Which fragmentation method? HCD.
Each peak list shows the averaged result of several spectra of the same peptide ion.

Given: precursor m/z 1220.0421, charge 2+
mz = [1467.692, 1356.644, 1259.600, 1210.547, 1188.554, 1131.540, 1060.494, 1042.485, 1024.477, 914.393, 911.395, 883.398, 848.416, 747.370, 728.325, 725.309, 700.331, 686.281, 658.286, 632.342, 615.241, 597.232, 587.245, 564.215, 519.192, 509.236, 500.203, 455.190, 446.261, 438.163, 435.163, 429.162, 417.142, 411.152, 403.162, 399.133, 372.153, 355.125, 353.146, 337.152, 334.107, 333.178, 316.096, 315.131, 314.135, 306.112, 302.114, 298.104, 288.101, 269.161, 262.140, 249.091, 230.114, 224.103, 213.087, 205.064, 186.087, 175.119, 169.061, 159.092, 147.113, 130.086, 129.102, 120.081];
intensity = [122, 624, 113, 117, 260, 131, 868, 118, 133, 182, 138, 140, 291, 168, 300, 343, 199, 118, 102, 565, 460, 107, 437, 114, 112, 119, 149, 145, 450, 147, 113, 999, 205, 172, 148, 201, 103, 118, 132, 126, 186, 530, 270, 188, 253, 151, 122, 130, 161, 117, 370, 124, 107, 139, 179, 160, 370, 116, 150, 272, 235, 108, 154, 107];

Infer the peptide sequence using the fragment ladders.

The precursor ion at m/z 1220.0421 carries charge 2+, so its neutral mass is 2438.070 Da.

Take water plus a proton (19.018) as the start and read the y series from the C-terminus:
y1 147.113: +128.095 = K
y2 262.140: +115.027 = D
y3 333.178: +71.038 = A
y4 446.261: +113.083 = L/I
y5 632.342: +186.081 = W
y6 747.370: +115.028 = D
y7 848.416: +101.046 = T
y9 1060.494: +212.078 = a mass that would fit D + P
y10 1131.540: +71.046 = A
y11 1188.554: +57.014 = G
y12 1259.600: +71.046 = A
y13 1356.644: +97.044 = P
The whole peptide (MH+) lies 1082.43 above the last y ion, matching an unresolved gap

b series, reading in from the N-terminus, initial value a proton (1.007):
b2 186.087: +185.080 = a mass that would fit A + N, or G + Q
b3 315.131: +129.044 = E
b4 372.153: +57.022 = G
b5 519.192: +147.039 = M(+15.99)

Given the precursor mass, the b ion at 519.192 and the y ion at 1356.644 break bonds that are 564.25 apart: an unresolved gap

These singly charged ions give only part of the sequence: [185.080 Da]EGM[Oxidation][564.25 Da]PAGA[212.078 Da]TDWLADK. Read L as L or I.

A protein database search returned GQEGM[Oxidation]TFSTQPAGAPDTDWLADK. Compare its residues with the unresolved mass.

- GQ: calculated 185.080, observed 185.080
- TFSTQ: calculated 564.254, observed 564.25
- PD: calculated 212.080, observed 212.078
Total: 2438.070 Da calculated, 2438.070 Da from the precursor.

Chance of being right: 99%
Fragment assignments:
mz,ion
120.08,imm F
129.10,y1-H2O
130.09,y1-NH3
147.11,y1
159.09,imm W
169.06,b2-NH3
186.09,b2
205.06,internal GM[Oxidation]
213.09,internal PD
230.11,internal TQ
249.09,internal M[Oxidation]T
262.14,y2
288.10,internal GM[Oxidation]T-H2O
298.10,b3-NH3
302.11,internal DW
306.11,internal GM[Oxidation]T
314.14,internal PDT
315.13,b3
316.10,internal EGM[Oxidation]-H2O
333.18,y3
334.11,internal EGM[Oxidation]
355.13,b4-NH3
372.15,b4
403.16,internal TDW
429.16,internal PDTD
446.26,y4
455.19,b5-CH4SO
509.24,internal PAGAPD
519.19,b5
615.24,internal PDTDW
632.34,y5
728.33,internal PDTDWL
747.37,y6
848.42,y7
1042.49,y9-H2O
1060.49,y9
1131.54,y10
1188.55,y11
1259.60,y12
1356.64,y13
1467.69,y14-NH3